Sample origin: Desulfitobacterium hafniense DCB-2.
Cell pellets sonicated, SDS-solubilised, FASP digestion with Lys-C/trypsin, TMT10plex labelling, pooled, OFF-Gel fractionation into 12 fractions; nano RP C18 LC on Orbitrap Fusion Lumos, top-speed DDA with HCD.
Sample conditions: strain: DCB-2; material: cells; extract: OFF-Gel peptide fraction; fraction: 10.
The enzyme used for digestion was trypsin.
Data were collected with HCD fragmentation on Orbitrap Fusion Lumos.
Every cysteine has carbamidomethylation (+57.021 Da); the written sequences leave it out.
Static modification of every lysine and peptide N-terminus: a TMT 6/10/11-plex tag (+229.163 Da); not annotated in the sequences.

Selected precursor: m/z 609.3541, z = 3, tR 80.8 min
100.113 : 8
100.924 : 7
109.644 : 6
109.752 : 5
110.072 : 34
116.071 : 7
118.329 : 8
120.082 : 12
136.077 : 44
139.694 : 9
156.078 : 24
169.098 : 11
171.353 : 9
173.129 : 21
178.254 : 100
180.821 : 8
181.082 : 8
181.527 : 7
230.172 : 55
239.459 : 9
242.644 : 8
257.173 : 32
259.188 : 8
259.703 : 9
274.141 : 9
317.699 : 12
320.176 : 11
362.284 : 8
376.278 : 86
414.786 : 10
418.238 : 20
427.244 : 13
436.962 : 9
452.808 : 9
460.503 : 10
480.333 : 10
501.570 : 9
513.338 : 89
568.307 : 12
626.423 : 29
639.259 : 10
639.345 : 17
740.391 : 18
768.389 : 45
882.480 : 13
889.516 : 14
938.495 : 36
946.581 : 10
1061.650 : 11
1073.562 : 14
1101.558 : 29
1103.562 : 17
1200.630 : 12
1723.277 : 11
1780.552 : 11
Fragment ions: 376.28 (y1), 513.34 (y2), 257.17 (y2++), 626.42 (y3), 568.31 (b3), 639.35 (b4), 320.18 (b4++), 768.39 (b5), 938.50 (b7), 1101.56 (b8), 1200.63 (b9), 740.39 (a5), 1073.56 (a8), 110.07 (H immonium), 136.08 (Y immonium), 230.17 (cleaved tag)
Putative IDs:
  ANH[Oxidation]AEIGYVLHK 0.70